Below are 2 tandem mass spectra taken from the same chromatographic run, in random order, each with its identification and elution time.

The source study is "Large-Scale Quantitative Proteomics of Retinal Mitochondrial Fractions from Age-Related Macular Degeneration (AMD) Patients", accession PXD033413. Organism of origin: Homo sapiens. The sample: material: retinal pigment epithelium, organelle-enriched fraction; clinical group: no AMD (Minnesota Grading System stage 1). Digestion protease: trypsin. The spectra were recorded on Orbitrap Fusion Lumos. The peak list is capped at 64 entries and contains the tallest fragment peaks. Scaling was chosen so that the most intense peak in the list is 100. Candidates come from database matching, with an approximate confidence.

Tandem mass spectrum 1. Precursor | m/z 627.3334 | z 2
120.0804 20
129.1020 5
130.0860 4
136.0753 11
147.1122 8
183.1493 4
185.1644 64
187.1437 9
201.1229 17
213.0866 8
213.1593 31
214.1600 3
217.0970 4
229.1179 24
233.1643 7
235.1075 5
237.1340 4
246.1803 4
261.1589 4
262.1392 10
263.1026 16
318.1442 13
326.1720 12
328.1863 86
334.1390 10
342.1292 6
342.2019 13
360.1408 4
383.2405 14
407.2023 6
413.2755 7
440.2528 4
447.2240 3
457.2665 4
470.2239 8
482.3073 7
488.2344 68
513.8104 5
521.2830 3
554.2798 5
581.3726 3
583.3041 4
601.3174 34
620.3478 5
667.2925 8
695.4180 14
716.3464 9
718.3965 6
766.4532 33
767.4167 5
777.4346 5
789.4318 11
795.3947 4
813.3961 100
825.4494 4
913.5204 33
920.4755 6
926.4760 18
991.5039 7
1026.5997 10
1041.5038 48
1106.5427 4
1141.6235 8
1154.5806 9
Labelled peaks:
129.1020 y1-H2O+
130.0860 y1-NH3+
147.1122 y1+
185.1644 a2+
201.1229 LD-CO internal
213.0866 PD internal
213.1593 b2+
214.1600 b2+ isotope
229.1179 LD internal
262.1392 y2+
326.1720 DLP internal
328.1863 b3+
342.1292 PED internal
342.2019 LDL internal
407.2023 y7++
470.2239 y4-H2O+
488.2344 y4+
583.3041 y5-H2O+
601.3174 y5+
667.2925 PDLPED internal
716.3464 y6+
813.3961 y7+
926.4760 y8+
1041.5038 y9+
1154.5806 y10+
Suggested sequence: VLDLPDLPEDK (confidence 99%)
Recorded at 90.0 min

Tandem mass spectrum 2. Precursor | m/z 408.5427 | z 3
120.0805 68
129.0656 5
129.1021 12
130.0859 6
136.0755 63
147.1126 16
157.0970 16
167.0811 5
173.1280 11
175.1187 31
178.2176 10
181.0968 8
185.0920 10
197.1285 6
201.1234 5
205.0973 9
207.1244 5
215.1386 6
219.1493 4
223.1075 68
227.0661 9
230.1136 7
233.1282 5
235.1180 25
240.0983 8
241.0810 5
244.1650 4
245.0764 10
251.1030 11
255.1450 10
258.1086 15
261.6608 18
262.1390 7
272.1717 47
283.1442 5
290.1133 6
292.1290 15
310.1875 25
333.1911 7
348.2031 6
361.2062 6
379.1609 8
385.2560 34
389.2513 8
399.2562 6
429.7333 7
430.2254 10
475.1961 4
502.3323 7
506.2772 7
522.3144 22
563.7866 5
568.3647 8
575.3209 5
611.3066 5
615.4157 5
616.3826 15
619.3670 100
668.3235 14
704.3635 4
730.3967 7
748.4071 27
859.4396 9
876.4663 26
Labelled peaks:
136.0755 Y immonium
157.0970 a2+
167.0811 b2-H2O+
175.1187 y1+
185.0920 b2+
207.1244 PH-CO internal
223.1075 SY-CO internal
230.1136 QE-CO internal
235.1180 PH internal
240.0983 QE-H2O internal
251.1030 SY internal
255.1450 y2-NH3+
258.1086 QE internal
261.6608 y4++
272.1717 y2+
292.1290 YQ internal
310.1875 y5++
348.2031 PHL internal
379.1609 SYQ internal
385.2560 y3+
429.7333 y7-H2O++
430.2254 y7-NH3++
522.3144 y4+
563.7866 y9++
619.3670 y5+
730.3967 y6-H2O+
748.4071 y6+
859.4396 y7-NH3+
876.4663 y7+
Suggested sequence: PSYQEPHLPR (confidence 99%)
Recorded at 55.4 min